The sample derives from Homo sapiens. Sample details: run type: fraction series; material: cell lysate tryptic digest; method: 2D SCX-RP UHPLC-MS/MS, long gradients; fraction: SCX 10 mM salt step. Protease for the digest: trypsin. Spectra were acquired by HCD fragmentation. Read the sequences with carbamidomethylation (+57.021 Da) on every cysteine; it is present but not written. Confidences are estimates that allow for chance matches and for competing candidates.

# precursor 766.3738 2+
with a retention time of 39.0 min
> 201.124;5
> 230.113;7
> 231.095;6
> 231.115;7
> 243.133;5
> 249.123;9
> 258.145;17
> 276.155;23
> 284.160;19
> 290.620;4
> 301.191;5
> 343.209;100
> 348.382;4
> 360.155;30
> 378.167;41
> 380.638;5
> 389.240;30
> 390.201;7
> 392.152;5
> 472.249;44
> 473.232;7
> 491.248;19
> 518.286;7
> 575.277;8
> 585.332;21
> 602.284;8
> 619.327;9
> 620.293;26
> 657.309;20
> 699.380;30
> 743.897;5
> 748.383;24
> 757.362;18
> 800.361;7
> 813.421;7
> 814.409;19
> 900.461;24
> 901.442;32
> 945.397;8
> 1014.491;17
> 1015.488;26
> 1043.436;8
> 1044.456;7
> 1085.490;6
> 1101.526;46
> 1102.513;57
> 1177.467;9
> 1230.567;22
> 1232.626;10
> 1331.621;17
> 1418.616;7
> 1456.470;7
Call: LSTQSNSN[Deamidated]NIEPAR (favoured); or LSTQSN[Deamidated]SNNIEPAR (outside chance); or LSTQ[Deamidated]SNSNNIEPAR (outside chance)
Protein match: E3 ubiquitin-protein ligase TRIP12 (TRIP12, Q14669)
Location: 1053-1066
Taxon: Homo sapiens
Measured neutral mass: 1530.733 Da
Assignments under the best match:
| m/z | ion |
|---|---|
| 201.124 | b2 |
| 230.113 | int. TQ |
| 243.133 | int. IE |
| 284.160 | b3-H2O |
| 343.209 | y3 |
| 472.249 | y4 |
| 585.332 | y5 |
| 657.309 | y12-H2O++ |
| 699.380 | y6 |
| 757.362 | precursor-H2O++ |
| 814.409 | y7 |
| 901.442 | y8 |
| 1015.488 | y9 |
| 1085.490 | y10-NH3 |
| 1102.513 | y10 |
| 1230.567 | y11 |
| 1331.621 | y12 |